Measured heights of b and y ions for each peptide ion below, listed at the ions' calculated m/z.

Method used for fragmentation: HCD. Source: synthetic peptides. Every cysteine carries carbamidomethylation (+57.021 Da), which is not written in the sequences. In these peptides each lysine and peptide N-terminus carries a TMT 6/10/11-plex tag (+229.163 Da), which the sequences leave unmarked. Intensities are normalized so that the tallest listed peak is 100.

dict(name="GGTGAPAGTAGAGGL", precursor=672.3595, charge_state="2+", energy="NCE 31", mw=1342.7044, mz_values=[132.102,189.123,246.145,317.182,374.203,445.241,502.282,573.319,603.310,670.372,741.409,771.400,798.431,899.478,970.516,1027.537,1098.574,1155.596], intensity_values=[9,10,15,6,12,9,9,100,2,2,29,9,20,21,20,12,6,1], label=["y1","y2","y3","y4","y5","y6","b4","b5","y8","b6","b7","y10","b8","b9","b10","b11","b12","b13"])

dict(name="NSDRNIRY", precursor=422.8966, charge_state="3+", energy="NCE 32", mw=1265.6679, mz_values=[182.081,338.182,344.213,351.690,361.209,408.712,431.245,451.266,462.238,465.254,546.272,565.309], intensity_values=[54,17,25,33,71,46,33,54,12,62,100,46], label=["y1","y2","b1","b4++","y5++","b5++","b2","y3","y7++","b6++","b3","y4"])

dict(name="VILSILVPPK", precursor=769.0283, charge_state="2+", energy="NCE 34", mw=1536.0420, mz_values=[329.239,376.276,442.323,473.328,555.407,570.381,642.439,669.450,755.523,782.534,868.607,895.618,967.675,982.650,1095.734,1208.818], intensity_values=[15,21,15,8,14,100,15,13,17,6,31,2,31,4,2,1], label=["b1","y1","b2","y2","b3","y3","b4","y4","b5","y5","b6","y6","b7","y7","y8","y9"])

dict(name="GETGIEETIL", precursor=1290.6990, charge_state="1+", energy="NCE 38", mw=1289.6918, mz_values=[287.192,416.234,517.282,574.303,687.387,816.430,945.473,1046.520,1159.604], intensity_values=[15,49,31,100,40,58,47,24,4], label=["b1","b2","b3","b4","b5","b6","b7","b8","b9"])

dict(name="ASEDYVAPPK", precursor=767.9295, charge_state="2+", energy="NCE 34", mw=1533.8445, mz_values=[301.207,376.276,388.239,473.328,517.282,570.381,632.309,641.418,740.487,795.372,894.441,903.550,965.478,1018.577,1062.531,1234.652], intensity_values=[16,40,7,20,9,100,40,28,4,19,21,8,33,2,1,1], label=["b1","y1","b2","y2","b3","y3","b4","y4","y5","b5","b6","y6","b7","y7","b8","y9"])

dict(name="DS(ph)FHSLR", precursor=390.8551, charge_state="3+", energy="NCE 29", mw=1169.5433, mz_values=[175.119,256.651,288.203,330.185,345.197,375.235,398.665,512.195,512.294], intensity_values=[16,35,13,9,9,100,2,3,16], label=["y1","y4++","y2","y5++","b1","y3","b4++","b2","y4"])

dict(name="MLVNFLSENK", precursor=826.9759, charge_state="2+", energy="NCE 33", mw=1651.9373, mz_values=[361.211,376.276,474.295,490.319,573.363,619.361,687.406,706.393,819.477,834.474,947.559,966.546,1034.591,1080.589,1163.633,1179.657,1277.676,1292.741], intensity_values=[100,36,96,47,72,17,34,49,35,31,21,16,6,36,8,20,5,17], label=["b1","y1","b2","y2","b3","y3","b4","y4","y5","b5","b6","y6","b7","y7","b8","y8","b9","y9"])